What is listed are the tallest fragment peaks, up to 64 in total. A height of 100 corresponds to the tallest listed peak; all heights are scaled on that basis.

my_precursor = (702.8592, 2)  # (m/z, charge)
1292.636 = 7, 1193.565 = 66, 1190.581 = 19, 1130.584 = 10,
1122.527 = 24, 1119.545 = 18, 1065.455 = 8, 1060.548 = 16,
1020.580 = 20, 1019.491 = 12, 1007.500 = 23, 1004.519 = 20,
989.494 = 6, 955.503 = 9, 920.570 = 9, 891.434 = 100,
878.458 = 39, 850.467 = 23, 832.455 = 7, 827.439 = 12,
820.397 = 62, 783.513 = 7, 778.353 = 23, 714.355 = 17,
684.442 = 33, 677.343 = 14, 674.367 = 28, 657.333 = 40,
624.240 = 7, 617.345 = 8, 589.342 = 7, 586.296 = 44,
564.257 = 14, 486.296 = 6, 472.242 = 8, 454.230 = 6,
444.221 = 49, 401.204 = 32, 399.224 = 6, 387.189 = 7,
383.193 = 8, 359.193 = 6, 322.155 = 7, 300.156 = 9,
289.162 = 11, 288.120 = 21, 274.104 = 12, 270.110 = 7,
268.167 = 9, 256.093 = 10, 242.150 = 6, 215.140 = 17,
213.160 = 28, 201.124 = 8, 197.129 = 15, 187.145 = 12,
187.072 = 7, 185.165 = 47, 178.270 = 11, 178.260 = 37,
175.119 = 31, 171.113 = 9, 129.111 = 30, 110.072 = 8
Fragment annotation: 175.12 = y1, 187.15 = a2, 197.13 = b2-H2O, 215.14 = b2, 268.17 = b3-H2O, 270.11 = int. TAD-H2O, 288.12 = int. TAD, 289.16 = y2, 300.16 = int. ADI, 383.19 = b4-H2O, 401.20 = b4, 586.30 = y5, 657.33 = y6, 820.40 = y7, 891.43 = y8, 1004.52 = y9, 1119.55 = y10, 1190.58 = y11
Leading candidate: LTADIAYAPAENR (prob. 99%)
Calculated monoisotopic mass: 1403.7045 Da; Error: -0.5 ppm; Backbone bonds with an ion: 9 of 12; Taxon: Rhizobium etli; Neutral mass: 1403.704 Da; Order not fixed by the main ion series: L1-T2, P9-E11
Probably co-isolated: GTDIQLGGNLDM[+15.9949]R, charge 2, m/z 703.34; its peaks: 274.10 = b3, 322.16 = y2, 387.19 = b4, 778.35 = y7, 1019.49 = y9

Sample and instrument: The analysed material came from Rhizobium etli CFN 42. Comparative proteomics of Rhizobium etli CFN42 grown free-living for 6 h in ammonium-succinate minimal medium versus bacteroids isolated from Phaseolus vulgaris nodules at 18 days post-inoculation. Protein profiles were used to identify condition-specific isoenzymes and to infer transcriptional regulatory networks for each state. Experimental condition: strain: CFN42; material: free-living cells; setting: free-living culture; time: 6 h growth; medium: minimal medium with ammonium chloride and succinate. The protease used was trypsin. Acquisition details: instrument LTQ, fragmentation HCD.